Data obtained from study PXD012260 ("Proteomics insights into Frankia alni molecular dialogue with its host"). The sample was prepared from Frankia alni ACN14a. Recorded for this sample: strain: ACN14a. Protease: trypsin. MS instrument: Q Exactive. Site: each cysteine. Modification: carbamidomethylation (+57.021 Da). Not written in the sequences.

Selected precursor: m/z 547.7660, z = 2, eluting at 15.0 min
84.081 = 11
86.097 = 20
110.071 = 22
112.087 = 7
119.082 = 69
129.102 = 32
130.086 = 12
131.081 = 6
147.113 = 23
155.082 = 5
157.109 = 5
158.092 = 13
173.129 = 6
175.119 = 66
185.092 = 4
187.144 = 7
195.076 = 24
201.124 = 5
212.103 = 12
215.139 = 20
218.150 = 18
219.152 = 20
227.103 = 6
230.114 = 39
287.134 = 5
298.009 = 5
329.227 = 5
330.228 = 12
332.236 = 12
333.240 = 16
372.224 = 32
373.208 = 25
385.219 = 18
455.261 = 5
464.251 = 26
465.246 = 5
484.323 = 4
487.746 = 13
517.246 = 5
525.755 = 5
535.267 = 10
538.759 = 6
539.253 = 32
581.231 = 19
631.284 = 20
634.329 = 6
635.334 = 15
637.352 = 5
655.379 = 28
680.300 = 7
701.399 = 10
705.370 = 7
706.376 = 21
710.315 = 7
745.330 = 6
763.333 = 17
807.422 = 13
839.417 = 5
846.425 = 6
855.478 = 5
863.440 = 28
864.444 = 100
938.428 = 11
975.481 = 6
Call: RLDMDSTTR
Probability correct: 98%
PTMs: none | Formula: C42H75N15O17S | Error: -1.1 ppm | Cleavages seen: 4 of 8 | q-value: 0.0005 | From protein: Endolytic murein transglycosylase (mltG, Q0RF67) | Position in protein: 409-417 | Order not shown by the fragments: L2-D3, M4-D5, S6-T8
Peak labels: 86.097 is imm(L/I); 112.087 is imm(R-NH3); 157.109 is y1-H2O; 158.092 is y1-NH3; 175.119 is y1; 385.219 is b3; 464.251 is y4; 538.759 is precursor-H2O 2+; 539.253 is precursor-NH3 2+; 631.284 is b5; 710.315 is y6; 938.428 is y8
Probable second peptide in the scan: TQGTAVCTVR [z=2] - 230.114 is b2; 287.134 is b3; 535.267 is y4; 705.370 is y6; 863.440 is y8